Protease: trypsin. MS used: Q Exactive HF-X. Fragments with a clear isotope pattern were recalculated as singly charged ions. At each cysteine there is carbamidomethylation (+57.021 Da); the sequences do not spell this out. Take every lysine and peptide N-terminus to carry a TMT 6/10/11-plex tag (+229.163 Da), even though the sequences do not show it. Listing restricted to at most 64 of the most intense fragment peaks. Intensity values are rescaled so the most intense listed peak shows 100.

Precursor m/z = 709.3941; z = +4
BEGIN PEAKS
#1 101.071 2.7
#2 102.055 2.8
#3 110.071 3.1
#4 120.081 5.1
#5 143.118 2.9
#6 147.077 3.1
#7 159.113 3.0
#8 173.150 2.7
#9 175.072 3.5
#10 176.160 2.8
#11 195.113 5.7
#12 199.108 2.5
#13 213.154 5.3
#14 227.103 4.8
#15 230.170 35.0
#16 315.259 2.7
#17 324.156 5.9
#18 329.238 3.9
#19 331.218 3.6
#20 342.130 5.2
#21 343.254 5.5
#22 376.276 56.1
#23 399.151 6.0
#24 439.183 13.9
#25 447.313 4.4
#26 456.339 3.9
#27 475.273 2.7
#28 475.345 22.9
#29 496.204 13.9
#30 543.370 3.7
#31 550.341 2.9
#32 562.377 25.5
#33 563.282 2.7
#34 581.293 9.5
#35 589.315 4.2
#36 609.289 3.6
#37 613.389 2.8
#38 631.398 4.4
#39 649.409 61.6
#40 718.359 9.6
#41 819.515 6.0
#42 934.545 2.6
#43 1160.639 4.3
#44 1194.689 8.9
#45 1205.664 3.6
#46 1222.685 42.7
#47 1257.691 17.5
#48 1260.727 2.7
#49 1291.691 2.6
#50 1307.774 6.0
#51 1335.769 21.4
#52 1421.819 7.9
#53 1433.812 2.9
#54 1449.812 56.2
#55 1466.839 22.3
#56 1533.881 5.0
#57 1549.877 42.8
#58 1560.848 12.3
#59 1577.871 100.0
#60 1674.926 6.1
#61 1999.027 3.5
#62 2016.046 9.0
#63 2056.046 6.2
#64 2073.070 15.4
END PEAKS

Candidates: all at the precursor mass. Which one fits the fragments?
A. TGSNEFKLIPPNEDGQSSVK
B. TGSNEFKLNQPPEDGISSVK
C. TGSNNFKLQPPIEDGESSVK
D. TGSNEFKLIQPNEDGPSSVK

TGSNEFKLNQPPEDGISSVK (B). Counting the matched b and y ions gives 10 for A, 19 for B, 7 for C and 11 for D.

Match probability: 99%
Ion assignments:
ion	m/z
b10+	1577.87
y4+	649.41
b9+	1449.81
y1+	376.28
a10+	1549.88
b7+	1222.69
intact tag	230.17
y3+	562.38
y2+	475.35
b8+	1335.77
y10+	1257.69
b15+	2073.07
internal PPEDG	496.20
internal PPED	439.18
b10-NH3+	1560.85
b5+	718.36
b14+	2016.05
a7+	1194.69
a9+	1421.82
b15-NH3+	2056.05
b11+	1674.93
internal PEDG	399.15
y6+	819.52
a8+	1307.77
internal PPE	324.16
internal PP	195.11
internal PED	342.13
imm. F	120.08
internal PE	227.10
y4-H2O+	631.40
y9+	1160.64
b4+	589.32
b7-NH3+	1205.66
b1+	331.22
internal PPEDGI	609.29
b14-NH3+	1999.03
internal SS	175.07
internal SS-CO	147.08
imm. E	102.06
imm. Q	101.07
b3+	475.27
y7+	934.55
internal PE-CO	199.11